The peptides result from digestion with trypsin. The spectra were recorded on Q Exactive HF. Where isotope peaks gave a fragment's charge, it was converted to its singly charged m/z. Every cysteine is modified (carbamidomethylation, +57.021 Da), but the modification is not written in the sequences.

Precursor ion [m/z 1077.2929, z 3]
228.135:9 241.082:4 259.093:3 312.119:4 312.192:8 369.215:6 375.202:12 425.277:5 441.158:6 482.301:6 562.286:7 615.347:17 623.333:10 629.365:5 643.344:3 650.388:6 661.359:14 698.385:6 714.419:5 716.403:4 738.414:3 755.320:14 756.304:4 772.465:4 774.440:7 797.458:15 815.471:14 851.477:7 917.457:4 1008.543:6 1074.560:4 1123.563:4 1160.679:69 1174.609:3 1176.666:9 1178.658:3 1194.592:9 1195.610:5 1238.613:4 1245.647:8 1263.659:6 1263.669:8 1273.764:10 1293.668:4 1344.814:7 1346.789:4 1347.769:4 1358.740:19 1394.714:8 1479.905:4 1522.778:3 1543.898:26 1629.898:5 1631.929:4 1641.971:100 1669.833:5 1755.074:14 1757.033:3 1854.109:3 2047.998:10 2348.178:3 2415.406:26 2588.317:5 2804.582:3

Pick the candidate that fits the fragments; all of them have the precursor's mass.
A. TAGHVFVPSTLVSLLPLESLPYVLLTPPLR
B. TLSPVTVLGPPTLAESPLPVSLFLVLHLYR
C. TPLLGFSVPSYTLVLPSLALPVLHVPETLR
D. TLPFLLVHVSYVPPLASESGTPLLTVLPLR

Answer: C, TPLLGFSVPSYTLVLPSLALPVLHVPETLR. Matched b and y ion counts: 1 for A, 1 for B, 17 for C and 1 for D.

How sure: 99%
Peak annotations: 615.347 y5, 714.419 y6 +V, 851.477 y7 +H, 1160.679 y10 +PVL, 1273.764 y11 +L, 1344.814 y12 +A, 1641.971 y15 +PSL, 1755.074 y16 +L, 1854.109 y17 +V, 2415.406 y22, 312.192 b3 +TPL, 425.277 b4 +L, 482.301 b5 +G, 629.365 b6 +F, 716.403 b7 +S, 815.471 b8 +V, 1263.659 b12, 698.385 b7-H2O, 797.458 b8-H2O, 1245.647 b12-H2O, 1358.740 b13-H2O, 1347.769 b26-H2O^2, 369.215 internal PSLA, 562.286 internal PSYTL, 661.359 internal PSYTLV